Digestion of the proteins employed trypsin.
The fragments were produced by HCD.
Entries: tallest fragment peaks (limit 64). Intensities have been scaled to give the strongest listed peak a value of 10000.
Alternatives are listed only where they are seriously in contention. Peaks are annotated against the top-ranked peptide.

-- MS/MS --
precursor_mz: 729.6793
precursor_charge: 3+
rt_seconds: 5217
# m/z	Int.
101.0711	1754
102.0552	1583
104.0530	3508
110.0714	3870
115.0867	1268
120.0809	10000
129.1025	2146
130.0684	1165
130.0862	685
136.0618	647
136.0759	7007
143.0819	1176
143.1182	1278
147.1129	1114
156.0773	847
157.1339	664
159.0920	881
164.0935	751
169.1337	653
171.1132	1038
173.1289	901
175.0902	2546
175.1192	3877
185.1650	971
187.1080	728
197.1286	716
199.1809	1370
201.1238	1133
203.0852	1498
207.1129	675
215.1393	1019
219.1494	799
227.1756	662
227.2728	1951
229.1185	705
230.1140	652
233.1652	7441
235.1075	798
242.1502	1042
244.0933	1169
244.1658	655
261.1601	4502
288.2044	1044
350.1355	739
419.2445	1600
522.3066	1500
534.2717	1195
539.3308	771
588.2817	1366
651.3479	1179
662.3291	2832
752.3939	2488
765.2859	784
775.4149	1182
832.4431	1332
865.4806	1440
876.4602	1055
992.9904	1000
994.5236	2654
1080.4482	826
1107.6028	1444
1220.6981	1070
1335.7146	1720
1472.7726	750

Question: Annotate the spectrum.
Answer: 175.1192 is y1 +R, 522.3066 is y4 +SLF, 651.3479 is y5 +E, 752.3939 is y6 +T, 865.4806 is y7 +L, 994.5236 is y8 +E, 1107.6028 is y9 +I, 1220.6981 is y10 +L, 1335.7146 is y11 +D, 1472.7726 is y12 +H, 992.9904 is y16(2+), 662.3291 is y16(3+), 203.0852 is b2 +MA, 1080.4482 is b9, 175.0902 is a2, 173.1289 is internal SL-CO, 197.1286 is internal LT-H2O, 199.1809 is internal LI-CO, 201.1238 is internal SL, 207.1129 is internal AY-CO, 215.1393 is internal LT, 227.1756 is internal LI, 229.1185 is internal DL, 233.1652 is internal LF-CO, 235.1075 is internal AY, 261.1601 is internal LF, 350.1355 is internal YAD, 102.0552 is E immonium, 104.0530 is M immonium, 110.0714 is H immonium, 120.0809 is F immonium, 136.0759 is Y immonium

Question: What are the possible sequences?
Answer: MAYADYHDLIELTESLFR
Reliability: probable